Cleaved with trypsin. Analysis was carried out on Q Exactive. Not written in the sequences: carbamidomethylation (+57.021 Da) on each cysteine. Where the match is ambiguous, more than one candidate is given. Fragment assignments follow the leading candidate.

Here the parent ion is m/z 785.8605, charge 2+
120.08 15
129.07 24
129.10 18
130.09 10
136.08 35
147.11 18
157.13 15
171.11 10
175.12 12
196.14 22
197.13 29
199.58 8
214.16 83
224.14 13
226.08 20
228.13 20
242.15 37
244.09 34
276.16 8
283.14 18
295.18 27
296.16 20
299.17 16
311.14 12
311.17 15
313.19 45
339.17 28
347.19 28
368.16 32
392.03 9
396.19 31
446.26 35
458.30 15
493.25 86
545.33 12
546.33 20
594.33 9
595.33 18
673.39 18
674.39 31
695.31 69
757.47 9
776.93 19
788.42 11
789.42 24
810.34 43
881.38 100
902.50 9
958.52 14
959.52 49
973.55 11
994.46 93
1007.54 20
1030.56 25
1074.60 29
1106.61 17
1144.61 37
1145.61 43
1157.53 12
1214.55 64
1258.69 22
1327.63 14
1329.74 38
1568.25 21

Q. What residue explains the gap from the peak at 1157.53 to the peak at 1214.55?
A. Difference 57.02, in line with glycine (G) (residue mass 57.02).

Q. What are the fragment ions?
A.
m/z 175.12: y1
m/z 493.25: y4
m/z 695.31: y6
m/z 810.34: y7
m/z 881.38: y8
m/z 994.46: y9
m/z 1157.53: y10
m/z 1214.55: y11
m/z 1327.63: y12
m/z 244.09: b2
m/z 226.08: b2-H2O
m/z 339.17: b3-H2O
m/z 396.19: b4-H2O
m/z 120.08: immonium F
m/z 136.08: immonium Y

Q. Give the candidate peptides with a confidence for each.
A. ENLGYLADSDGFNR (0.99)
Probably mixed in: QIAINAGLDGAVVAEK, 2+, precursor 784.94. Ions: y1 147.11, b2 242.15, y2 276.16, b3 313.19, y3 347.19, y4 446.26, y5 545.33, y7 673.39, y8 788.42, y10 958.52